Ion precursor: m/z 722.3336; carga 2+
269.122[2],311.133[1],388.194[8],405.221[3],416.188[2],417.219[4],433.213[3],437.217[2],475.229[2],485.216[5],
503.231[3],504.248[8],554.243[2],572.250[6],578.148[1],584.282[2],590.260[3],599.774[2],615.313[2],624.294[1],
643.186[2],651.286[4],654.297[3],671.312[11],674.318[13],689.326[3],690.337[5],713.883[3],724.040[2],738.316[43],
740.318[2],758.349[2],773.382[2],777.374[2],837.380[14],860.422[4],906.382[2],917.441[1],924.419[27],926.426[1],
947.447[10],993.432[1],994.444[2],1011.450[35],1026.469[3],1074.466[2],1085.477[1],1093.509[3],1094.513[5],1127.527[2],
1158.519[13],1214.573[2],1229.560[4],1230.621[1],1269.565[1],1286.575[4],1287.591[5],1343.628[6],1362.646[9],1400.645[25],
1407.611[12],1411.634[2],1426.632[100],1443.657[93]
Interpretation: R(+0.98)GAFSSVSM(+15.99)SGGAGR
Conf.: 0.90
Could also be: none found
Elemental formula: C57H94N20O22S
Theoretical neutral mass: 1442.6572 Da
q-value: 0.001
Source protein: Keratin, type II cytoskeletal 4 (KRT4, P19013)
Stretches of unproven order: G11-G14
Fragment assignments: 417.219 y5, 504.248 y6, 651.286 y7, 738.316 y8, 837.380 y9, 924.419 y10, 1011.450 y11, 1158.519 y12, 1229.560 y13, 1286.575 y14, 433.213 b4, 1269.565 b14, 674.318 y8-64, 773.382 y9-64, 860.422 y10-64, 947.447 y11-64, 993.432 y11-18, 1094.513 y12-64, 269.122 b3-17, 416.188 b4-17, 590.260 b6-17, 689.326 b7-17, 388.194 b8-18^2+, 405.221 a4, 690.337 p-64^2+, 1443.657 p

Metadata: The sample was obtained from Homo sapiens. Sample details: material: esophageal biopsy. Proteolytic enzyme: trypsin. The instrument in this experiment was timsTOF Pro 2.